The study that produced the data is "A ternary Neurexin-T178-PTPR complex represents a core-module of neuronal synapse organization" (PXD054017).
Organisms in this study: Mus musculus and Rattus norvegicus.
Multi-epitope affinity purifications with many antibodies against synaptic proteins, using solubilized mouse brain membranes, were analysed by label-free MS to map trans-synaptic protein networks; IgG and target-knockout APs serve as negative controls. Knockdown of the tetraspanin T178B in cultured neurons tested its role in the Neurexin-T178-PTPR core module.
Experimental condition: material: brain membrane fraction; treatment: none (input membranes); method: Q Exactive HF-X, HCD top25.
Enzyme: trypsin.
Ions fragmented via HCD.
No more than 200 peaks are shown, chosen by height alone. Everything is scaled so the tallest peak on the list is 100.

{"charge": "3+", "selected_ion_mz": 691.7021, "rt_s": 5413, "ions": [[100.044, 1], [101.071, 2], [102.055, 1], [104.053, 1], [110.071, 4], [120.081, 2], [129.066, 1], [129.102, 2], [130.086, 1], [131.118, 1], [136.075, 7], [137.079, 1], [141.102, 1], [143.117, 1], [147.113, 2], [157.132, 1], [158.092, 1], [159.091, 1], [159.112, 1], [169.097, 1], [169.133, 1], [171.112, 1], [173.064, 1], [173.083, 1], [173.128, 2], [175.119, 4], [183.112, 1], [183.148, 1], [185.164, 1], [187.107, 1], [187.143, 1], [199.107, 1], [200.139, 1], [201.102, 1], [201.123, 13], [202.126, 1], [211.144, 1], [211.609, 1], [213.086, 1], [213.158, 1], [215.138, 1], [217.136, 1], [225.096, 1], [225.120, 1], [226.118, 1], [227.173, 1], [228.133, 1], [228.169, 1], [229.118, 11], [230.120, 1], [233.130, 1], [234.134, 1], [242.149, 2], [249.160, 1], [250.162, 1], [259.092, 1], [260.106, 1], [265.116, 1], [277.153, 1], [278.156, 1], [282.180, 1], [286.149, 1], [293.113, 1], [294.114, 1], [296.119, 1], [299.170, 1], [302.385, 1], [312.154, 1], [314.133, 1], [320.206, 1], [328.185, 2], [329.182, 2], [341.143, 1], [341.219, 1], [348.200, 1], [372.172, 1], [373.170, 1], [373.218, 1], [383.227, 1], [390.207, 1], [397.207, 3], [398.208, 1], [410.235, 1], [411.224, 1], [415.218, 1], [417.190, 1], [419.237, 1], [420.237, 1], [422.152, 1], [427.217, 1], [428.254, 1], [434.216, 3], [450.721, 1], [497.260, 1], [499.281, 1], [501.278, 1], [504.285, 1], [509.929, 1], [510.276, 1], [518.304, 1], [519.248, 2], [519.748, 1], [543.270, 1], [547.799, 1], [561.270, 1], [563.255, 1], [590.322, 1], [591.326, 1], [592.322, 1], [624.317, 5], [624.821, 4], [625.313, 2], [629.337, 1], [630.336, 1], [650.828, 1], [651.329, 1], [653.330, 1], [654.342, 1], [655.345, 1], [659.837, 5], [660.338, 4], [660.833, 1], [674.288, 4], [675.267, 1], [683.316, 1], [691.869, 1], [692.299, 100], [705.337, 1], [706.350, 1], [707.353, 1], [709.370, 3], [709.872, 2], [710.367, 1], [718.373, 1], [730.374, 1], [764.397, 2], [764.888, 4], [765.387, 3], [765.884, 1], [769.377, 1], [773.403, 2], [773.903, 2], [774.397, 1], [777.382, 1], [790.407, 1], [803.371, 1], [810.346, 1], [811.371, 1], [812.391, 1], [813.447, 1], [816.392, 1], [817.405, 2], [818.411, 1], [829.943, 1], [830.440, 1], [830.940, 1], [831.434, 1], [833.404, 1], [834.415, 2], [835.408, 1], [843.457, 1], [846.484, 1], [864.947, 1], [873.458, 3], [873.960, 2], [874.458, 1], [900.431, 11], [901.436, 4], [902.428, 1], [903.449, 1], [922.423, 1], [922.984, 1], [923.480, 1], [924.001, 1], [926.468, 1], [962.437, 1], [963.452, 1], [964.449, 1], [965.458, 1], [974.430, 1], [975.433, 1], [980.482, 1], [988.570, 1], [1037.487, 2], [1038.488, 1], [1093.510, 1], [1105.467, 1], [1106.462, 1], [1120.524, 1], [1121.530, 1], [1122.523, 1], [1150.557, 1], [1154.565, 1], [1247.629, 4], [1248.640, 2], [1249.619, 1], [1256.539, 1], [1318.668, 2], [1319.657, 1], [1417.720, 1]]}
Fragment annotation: 175.12 -> y1 +R, 373.22 -> y3 +PT, 501.28 -> y4 +Q, 629.34 -> y5 +Q, 803.37 -> y6 +C(pam), 900.43 -> y7 +P, 450.72 -> y7++, 1037.49 -> y8 +H, 519.25 -> y8++, 1247.63 -> y10 +PL, 624.32 -> y10++, 1318.67 -> y11 +A, 659.84 -> y11++, 1417.72 -> y12 +V, 709.37 -> y12++, 773.40 -> y13++ +Q, 829.94 -> y14++ +L, 873.46 -> y15++ +S, 922.98 -> y16++ +V, 229.12 -> b2 +DI, 328.19 -> b3 +V, 415.22 -> b4 +S, 158.09 -> y1-NH3, 650.83 -> y11-H2O++, 651.33 -> y11-NH3++, 764.40 -> y13-H2O++, 764.89 -> y13-NH3++, 864.95 -> y15-NH3++, 397.21 -> b4-H2O, 201.12 -> a2, 141.10 -> int AP-CO, 143.12 -> int VA-CO, 159.11 -> int VS-CO, 169.10 -> int AP, 171.11 -> int VA, 183.15 -> int PL-CO, 185.16 -> int IV-CO, 187.11 -> int VS, 199.11 -> int PT, 200.14 -> int QV-CO, 211.14 -> int PL, 213.16 -> int IV, 226.12 -> int QP, 228.13 -> int QV, 242.15 -> int LQ, 282.18 -> int APL, 299.17 -> int QVA, 329.18 -> int SLQ, 341.22 -> int LQV, 348.20 -> int PLH, 419.24 -> int APLH, 428.25 -> int VSLQ, 101.07 -> Q immonium, 110.07 -> H immonium, 202.13 -> a2 isotope, 230.12 -> b2 isotope, 398.21 -> b4-H2O isotope, 420.24 -> int APLH isotope, 519.75 -> y8++ isotope, 624.82 -> y10++ isotope, 625.31 -> y10++ 2nd isotope, 630.34 -> y5 isotope, 660.34 -> y11++ isotope, 660.83 -> y11++ 2nd isotope, 709.87 -> y12++ isotope, 710.37 -> y12++ 2nd isotope, 765.39 -> y13-NH3++ isotope, 765.88 -> y13-NH3++ 2nd isotope, 773.90 -> y13++ isotope, 774.40 -> y13++ 2nd isotope, 830.44 -> y14++ isotope, 830.94 -> y14++ 2nd isotope, 831.43 -> y14++ 3rd isotope, 873.96 -> y15++ isotope, 874.46 -> y15++ 2nd isotope, 901.44 -> y7 isotope, 902.43 -> y7 2nd isotope, 923.48 -> y16++ isotope, 1038.49 -> y8 isotope, 1248.64 -> y10 isotope, 1319.66 -> y11 isotope
Leading candidate: DIVSLQVAPLHPC(pam)QQPTR
Assignment confidence: high
Modified residues: propionamide on C13; Molecular formula: C90H149N27O27S; Monoisotopic mass: 2072.0837 Da; Error: +0.4 ppm; Order not shown by the fragments: D1-I2, P9-L10, P16-T17